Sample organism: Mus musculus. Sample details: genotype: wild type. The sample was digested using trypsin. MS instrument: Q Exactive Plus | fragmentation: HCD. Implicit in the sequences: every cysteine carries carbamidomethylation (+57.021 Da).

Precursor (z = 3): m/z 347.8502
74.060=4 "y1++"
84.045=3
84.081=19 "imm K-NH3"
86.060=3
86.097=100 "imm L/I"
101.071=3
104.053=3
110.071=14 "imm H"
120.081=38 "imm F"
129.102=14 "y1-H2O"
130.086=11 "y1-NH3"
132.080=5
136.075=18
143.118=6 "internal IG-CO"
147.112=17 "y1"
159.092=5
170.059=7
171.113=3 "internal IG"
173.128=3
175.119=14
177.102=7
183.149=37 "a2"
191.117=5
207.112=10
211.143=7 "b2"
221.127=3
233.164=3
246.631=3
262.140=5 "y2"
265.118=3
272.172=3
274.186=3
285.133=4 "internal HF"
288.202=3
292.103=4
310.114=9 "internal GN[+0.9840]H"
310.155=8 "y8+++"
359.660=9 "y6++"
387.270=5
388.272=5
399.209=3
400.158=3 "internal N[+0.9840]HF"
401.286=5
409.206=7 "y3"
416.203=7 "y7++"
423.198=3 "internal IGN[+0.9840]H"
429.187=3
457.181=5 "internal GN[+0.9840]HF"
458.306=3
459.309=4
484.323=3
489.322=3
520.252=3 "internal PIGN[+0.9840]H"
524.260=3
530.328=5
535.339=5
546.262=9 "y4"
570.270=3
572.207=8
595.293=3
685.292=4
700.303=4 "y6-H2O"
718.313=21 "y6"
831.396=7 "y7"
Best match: LPIGN[+0.9840]HFDK, very strong, 98%
Mods: deamidation on N5; Share of listed intensity explained: 68%; Cleavages seen: 7 of 8; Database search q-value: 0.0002; From protein: NADH dehydrogenase [ubiquinone] 1 alpha subcomplex assembly factor 4 (Ndufaf4, Q9D1H6); Location: 94-102; Protein's organism: Mus musculus; Order not fixed by the main ion series: G4-N5